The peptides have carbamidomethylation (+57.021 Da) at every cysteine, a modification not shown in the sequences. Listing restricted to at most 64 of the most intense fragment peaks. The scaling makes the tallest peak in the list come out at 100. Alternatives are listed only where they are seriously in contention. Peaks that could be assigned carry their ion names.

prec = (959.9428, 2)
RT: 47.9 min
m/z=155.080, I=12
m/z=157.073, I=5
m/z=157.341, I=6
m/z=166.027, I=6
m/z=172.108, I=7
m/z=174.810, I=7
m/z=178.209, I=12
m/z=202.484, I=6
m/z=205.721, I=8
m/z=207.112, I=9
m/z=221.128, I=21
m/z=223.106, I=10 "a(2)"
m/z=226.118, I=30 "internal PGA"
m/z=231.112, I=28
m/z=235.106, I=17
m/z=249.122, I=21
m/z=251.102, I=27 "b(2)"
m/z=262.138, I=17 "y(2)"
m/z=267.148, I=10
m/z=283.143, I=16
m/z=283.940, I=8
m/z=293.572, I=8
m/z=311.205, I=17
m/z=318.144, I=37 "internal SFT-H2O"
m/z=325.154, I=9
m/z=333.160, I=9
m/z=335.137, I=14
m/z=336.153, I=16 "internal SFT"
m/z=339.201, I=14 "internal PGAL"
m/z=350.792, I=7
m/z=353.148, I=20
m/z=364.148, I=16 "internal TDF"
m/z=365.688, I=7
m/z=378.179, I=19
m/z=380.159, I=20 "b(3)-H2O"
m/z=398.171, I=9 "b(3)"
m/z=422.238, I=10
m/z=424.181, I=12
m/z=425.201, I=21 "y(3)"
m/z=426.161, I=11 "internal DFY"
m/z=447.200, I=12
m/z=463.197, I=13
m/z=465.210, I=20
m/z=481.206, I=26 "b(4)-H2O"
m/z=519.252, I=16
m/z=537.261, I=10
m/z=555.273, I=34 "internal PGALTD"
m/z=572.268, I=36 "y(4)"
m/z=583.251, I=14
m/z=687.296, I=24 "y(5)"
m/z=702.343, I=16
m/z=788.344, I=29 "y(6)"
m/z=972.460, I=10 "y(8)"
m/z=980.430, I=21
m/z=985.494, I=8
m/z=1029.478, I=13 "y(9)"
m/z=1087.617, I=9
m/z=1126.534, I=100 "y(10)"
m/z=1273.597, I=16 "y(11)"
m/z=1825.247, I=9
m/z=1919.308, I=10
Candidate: YSFTFFPGALTDFYDK (99%)
Chemical formula: C95H123N17O26; Monoisotopic mass: 1917.8825 Da; Precursor mass error: -6.0 ppm; Protein match: Hypothetical lipoprotein (Fjoh_0663, A5FM71)

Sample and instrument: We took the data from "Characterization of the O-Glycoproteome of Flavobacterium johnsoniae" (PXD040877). organism=Flavobacterium johnsoniae UW101. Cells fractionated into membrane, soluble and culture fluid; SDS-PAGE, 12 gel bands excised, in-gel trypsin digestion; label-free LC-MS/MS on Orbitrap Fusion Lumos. The sample: strain: UW101; material: soluble fraction; extract: SDS-PAGE gel bands, trypsin digest. The proteins had been digested by trypsin. The instrument used was Orbitrap Fusion Lumos.